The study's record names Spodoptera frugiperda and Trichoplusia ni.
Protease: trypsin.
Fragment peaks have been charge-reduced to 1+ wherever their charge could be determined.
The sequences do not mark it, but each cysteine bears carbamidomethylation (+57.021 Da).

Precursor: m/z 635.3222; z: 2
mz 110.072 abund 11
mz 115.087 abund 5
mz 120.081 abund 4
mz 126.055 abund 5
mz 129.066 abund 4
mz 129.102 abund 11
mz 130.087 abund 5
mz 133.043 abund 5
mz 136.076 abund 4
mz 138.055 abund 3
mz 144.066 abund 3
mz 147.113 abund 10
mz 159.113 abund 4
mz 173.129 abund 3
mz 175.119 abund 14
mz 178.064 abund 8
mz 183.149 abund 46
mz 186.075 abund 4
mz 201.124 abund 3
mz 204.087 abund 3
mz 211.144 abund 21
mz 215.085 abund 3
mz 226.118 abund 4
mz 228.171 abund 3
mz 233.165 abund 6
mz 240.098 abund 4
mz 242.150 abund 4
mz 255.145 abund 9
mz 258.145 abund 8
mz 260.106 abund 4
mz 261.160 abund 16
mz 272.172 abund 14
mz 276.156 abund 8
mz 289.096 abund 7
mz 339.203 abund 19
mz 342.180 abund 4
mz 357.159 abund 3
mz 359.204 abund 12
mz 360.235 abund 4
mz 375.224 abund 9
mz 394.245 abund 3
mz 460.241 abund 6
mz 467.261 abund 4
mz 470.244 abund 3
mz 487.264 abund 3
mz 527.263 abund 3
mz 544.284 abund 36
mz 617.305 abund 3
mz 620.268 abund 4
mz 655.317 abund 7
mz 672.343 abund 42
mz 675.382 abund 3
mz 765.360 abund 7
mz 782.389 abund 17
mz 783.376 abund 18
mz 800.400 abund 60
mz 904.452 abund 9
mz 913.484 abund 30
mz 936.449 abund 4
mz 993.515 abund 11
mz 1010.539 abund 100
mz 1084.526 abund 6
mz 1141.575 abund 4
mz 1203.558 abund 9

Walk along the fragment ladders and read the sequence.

Given a precursor m/z of 635.3222 and a charge of 2+, the neutral mass equals 1268.630 Da.

The y ladder begins at 19.018 (water plus a proton) and is read from the C-terminus:
y1 175.119: +156.101 = R
y2 272.172: +97.053 = P
y3 359.204: +87.032 = S
y4 487.264: +128.060 = Q
y5 544.284: +57.020 = G
y6 672.343: +128.059 = Q
y7 800.400: +128.057 = Q
y8 913.484: +113.084 = L/I
y9 1010.539: +97.055 = P
y10 1141.575: +131.036 = M
What remains between the final y ion and the whole peptide (MH+)? 128.06 = a gap consistent with Q, or A + G

b ions read from the N-terminal end; the starting point is a proton (1.007):
b ion 129.066: +128.059 = a gap consistent with Q, or A + G
b ion 260.106: +131.040 = M
b ion 357.159: +97.053 = P
b ion 470.244: +113.085 = L/I
b ion 783.376: +313.132 = a gap (residues unknown)

So far the sequence reads [128.059]MPLQQGQSPR, with masses in place of the unread parts. Read L as L or I.

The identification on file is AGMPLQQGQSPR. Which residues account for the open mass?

128.059: AG, 128.059 by calculation
The whole peptide comes to 1268.630 Da, against 1268.630 measured.

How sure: 99%
Peak assignments: 129.066 = b(2) | 175.119 = y(1) | 183.149 = PL-CO internal | 211.144 = PL internal | 242.150 = LQ internal | 255.145 = y(2)-NH3 | 260.106 = b(3) | 272.172 = y(2) | 339.203 = PLQ internal | 342.180 = y(3)-NH3 | 357.159 = b(4) | 359.204 = y(3) | 467.261 = PLQQ internal | 470.244 = b(5) | 487.264 = y(4) | 544.284 = y(5) | 655.317 = y(6)-NH3 | 672.343 = y(6) | 782.389 = y(7)-H2O | 783.376 = b(8) | 800.400 = y(7) | 913.484 = y(8) | 993.515 = y(9)-NH3 | 1010.539 = y(9) | 1141.575 = y(10)